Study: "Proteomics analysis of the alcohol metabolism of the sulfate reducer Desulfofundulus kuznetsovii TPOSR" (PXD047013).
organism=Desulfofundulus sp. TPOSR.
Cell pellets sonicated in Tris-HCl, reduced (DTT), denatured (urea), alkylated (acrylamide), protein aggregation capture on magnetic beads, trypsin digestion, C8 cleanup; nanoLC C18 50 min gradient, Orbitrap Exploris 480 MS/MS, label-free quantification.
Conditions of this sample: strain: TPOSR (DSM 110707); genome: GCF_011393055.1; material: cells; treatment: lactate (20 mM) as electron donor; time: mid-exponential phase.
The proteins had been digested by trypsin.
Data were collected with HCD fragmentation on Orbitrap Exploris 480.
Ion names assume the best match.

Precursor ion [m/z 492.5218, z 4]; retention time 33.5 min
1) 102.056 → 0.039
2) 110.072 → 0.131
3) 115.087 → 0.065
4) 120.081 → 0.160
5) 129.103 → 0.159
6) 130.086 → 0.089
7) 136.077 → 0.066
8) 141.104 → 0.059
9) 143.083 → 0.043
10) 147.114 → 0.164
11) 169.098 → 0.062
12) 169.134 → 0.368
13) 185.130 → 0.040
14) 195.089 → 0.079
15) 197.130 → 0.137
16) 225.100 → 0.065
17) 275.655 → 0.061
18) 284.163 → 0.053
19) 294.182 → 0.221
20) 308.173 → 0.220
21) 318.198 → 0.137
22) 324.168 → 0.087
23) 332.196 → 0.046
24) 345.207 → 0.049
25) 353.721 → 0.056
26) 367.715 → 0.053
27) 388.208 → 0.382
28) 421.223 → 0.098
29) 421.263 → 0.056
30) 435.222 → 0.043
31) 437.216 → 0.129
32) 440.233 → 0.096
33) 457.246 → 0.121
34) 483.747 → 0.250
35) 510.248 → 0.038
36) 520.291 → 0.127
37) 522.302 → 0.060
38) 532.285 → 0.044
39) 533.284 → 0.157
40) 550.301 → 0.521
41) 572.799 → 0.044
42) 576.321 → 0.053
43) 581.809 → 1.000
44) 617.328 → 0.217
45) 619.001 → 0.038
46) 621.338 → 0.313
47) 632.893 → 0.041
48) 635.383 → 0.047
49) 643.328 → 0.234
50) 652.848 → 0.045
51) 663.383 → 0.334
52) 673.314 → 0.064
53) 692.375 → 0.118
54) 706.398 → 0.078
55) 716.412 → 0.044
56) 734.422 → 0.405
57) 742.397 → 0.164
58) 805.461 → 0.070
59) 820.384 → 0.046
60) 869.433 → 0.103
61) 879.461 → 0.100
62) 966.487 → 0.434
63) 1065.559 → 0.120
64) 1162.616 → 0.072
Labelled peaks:
- 102.056: immonium E
- 110.072: immonium H
- 115.087: internal AA-CO
- 120.081: immonium F
- 129.103: y1-H2O
- 130.086: y1-NH3
- 136.077: immonium Y
- 141.104: internal AP-CO
- 143.083: internal AA
- 147.114: y1
- 169.098: internal AP
- 169.134: internal PV-CO
- 185.130: internal LA
- 195.089: internal GH
- 197.130: internal PV
- 225.100: internal SH
- 275.655: b5^2
- 284.163: internal PVS
- 294.182: y2
- 308.173: b3
- 324.168: internal VSH
- 332.196: b6^2
- 367.715: b7^2
- 388.208: y9^3
- 421.223: internal PVSH
- 421.263: b4
- 437.216: internal GHIE
- 440.233: y6^2
- 457.246: y3
- 483.747: y7^2
- 510.248: internal SHVW
- 520.291: internal PVSHV
- 532.285: b5-H2O
- 533.284: y8^2
- 550.301: b5
- 572.799: y9-H2O^2
- 581.809: y9^2
- 617.328: y10^2
- 643.328: y4
- 652.848: y11^2
- 663.383: b6
- 716.412: b7-H2O
- 734.422: b7
- 742.397: y5
- 805.461: b8
- 879.461: y6
- 966.487: y7
- 1065.559: y8
- 1162.616: y9
Peptide call: LGHIELAAPVSHVWYFK
Estimated probability: 99%
Formula: C96H139N23O22
Theoretical neutral mass: 1966.0465 Da
Error: +5.9 ppm
Backbone bonds with an ion: 14 of 16
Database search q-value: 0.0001
From protein: DNA-directed RNA polymerase subunit beta' (rpoC, A0A1M6LZ86)
Protein positions: 92-108
Residues the ladder does not order: L1-H3